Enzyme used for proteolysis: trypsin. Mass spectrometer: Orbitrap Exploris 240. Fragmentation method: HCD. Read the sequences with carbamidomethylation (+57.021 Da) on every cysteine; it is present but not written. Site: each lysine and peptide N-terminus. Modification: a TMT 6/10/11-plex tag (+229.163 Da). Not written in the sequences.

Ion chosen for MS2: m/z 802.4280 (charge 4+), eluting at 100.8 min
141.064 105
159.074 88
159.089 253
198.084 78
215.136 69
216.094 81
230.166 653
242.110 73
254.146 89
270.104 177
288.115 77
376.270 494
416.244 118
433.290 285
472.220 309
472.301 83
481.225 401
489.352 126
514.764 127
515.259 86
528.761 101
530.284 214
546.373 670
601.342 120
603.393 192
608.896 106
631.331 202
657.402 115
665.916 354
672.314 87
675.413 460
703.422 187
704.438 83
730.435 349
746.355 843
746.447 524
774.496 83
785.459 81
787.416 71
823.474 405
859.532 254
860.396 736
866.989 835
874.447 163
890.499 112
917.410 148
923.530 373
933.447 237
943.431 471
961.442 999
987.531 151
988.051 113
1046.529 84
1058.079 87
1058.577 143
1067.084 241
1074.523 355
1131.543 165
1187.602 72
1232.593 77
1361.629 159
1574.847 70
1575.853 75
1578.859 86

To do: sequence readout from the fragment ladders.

Neutral mass 3205.683 Da (precursor m/z 802.4280, 4+).

The y series is read from the C-terminus and starts from water plus a proton (19.018):
y1 376.270: +357.252 = K(+229.16)
y2 489.352: +113.082 = L/I
y3 546.373: +57.021 = G
y4 675.413: +129.040 = E
y5 746.447: +71.034 = A
y6 859.532: +113.085 = L/I
From the last y ion to the intact peptide (MH+): 2347.16 = a gap that this step does not resolve

b ions, from the N-terminus, starting at a proton (1.007):
b1 416.244: +415.237 = W with the terminal +229.16
b2 530.284: +114.040 = N
b3 631.331: +101.047 = T
b4 746.355: +115.024 = D
b5 860.396: +114.041 = N
b6 961.442: +101.046 = T
b7 1074.523: +113.081 = L/I
b8 1131.543: +57.020 = G
b9 1232.593: +101.050 = T
b10 1361.629: +129.036 = E

The complement of y 859.532 lies 986.54 from b 1361.629: a gap that this step does not resolve

So far the sequence reads WNTDNTLGTE{986.54}LAEGLK, with masses in place of the unread parts. L = Leu or Ile.

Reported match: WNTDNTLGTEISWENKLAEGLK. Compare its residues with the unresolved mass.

ISWENK[+229.1629] weighs 986.539, for the gap of 986.54.
Peptide mass: 3205.723 Da (calculated).

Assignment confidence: secure
Fragment matches: {"961.44": "b6", "746.36": "b4", "866.99": "y11^2", "860.40": "b5", "546.37": "y3", "230.17": "tag ion", "746.45": "y5", "376.27": "y1", "943.43": "b6-H2O", "675.41": "y4", "823.47": "y10^2", "923.53": "y12^2", "1074.52": "b7", "665.92": "y8^2", "730.44": "y9^2", "859.53": "y6", "159.09": "Imm-W", "1067.08": "y15^2", "933.45": "a6", "530.28": "b2", "631.33": "b3", "270.10": "internal-GTE-H2O", "1131.54": "b8", "1361.63": "b10", "1058.58": "y15-NH3^2", "489.35": "y2", "601.34": "internal-ENK", "416.24": "b1", "657.40": "y4-H2O", "988.05": "y13^2", "608.90": "y7^2", "141.06": "internal-GT-H2O", "159.07": "internal-GT", "1058.08": "y15-H2O^2", "1046.53": "a7", "472.30": "internal-NK", "216.09": "internal-NT", "198.08": "internal-NT-H2O", "288.12": "internal-GTE", "1232.59": "b9", "787.42": "internal-WENK", "215.14": "internal-TL"}